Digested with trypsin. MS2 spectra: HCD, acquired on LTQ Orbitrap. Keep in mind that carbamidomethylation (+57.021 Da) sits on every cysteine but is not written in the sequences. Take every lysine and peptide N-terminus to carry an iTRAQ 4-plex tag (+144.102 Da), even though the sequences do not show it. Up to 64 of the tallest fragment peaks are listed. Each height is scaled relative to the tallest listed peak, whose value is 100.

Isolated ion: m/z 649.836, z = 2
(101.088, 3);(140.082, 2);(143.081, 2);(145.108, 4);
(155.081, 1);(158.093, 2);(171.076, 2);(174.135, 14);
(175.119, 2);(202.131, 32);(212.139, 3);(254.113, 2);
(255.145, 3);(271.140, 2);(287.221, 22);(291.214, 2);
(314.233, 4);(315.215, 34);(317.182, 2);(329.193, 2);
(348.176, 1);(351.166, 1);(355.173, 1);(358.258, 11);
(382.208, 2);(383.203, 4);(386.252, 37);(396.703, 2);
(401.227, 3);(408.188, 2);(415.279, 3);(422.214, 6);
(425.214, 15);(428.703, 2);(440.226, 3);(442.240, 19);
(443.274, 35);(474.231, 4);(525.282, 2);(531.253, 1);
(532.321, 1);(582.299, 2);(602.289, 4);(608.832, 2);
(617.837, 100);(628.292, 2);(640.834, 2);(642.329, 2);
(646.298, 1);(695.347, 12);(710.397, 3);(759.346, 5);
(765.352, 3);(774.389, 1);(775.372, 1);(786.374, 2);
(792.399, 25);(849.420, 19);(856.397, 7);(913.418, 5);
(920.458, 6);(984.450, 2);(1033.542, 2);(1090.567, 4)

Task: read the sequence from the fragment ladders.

The precursor is at m/z 649.836, its charge is 2+, and its neutral mass is 1297.657 Da.

From a start of water plus a proton (19.018), the y ions read from the C-terminal end:
y1 175.119: +156.101 = R
y3 329.193: +154.074 = possibly G + P
y4 442.240: +113.047 = P(+15.99)
y6 646.298: +204.058 = possibly G + M(+15.99)
y7 759.346: +113.048 = P(+15.99)
y8 856.397: +97.051 = P
y9 913.418: +57.021 = G
y10 984.450: +71.032 = A
The whole peptide (MH+) lies 314.21 above the last y ion, matching possibly A + V, or G + L/I, after taking off the terminal +144.10

b series (read from the N-terminus; start 1.007, a proton):
b1 202.131: +201.124 = G with the terminal +144.10
b2 315.215: +113.084 = L/I
b3 386.252: +71.037 = A
b4 443.274: +57.022 = G
b ion 710.397: +267.123 = a gap, left open

b 710.397 plus y 646.298 differs from the neutral mass plus two protons by 57.02 = G
b 710.397 plus y 442.240 differs from the neutral mass plus two protons by 147.03 = M(+15.99)

These steps get as far as GLAGPP[+15.9949]GM[+15.9949]P[+15.9949]{154.074}R, leaving the gaps open. Any L could be I.

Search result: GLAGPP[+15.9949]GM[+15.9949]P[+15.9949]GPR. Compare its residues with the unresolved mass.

GP weighs 154.074, for the gap of 154.074.
Its calculated mass is 1297.657 Da, and the precursor gives 1297.657.

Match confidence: strong, 90%
Marked peaks: y1 175.119; y3 329.193; y4 442.240; y6 646.298; y7 759.346; y8 856.397; y8^2+ 428.703; y9 913.418; y10 984.450; b1 202.131; b2 315.215; b3 386.252; b4 443.274; b7 710.397; y1-NH3 158.093; y2-NH3 255.145; y4-NH3 425.214; y5-CH4SO 525.282; y6-CH4SO 582.299; y7-CH4SO 695.347; y8-CH4SO 792.399; y8-CH4SO^2+ 396.703; y9-CH4SO 849.420; y10-CH4SO 920.458; y11-CH4SO 1033.542; a1 174.135; a2 287.221; a3 358.258; a4 415.279; parent-CH4SO^2+ 617.837; parent-H2O^2+ 640.834; int. P[+15.9949]G-CO 143.081; int. GP 155.081; int. P[+15.9949]G 171.076; tag ion 145.108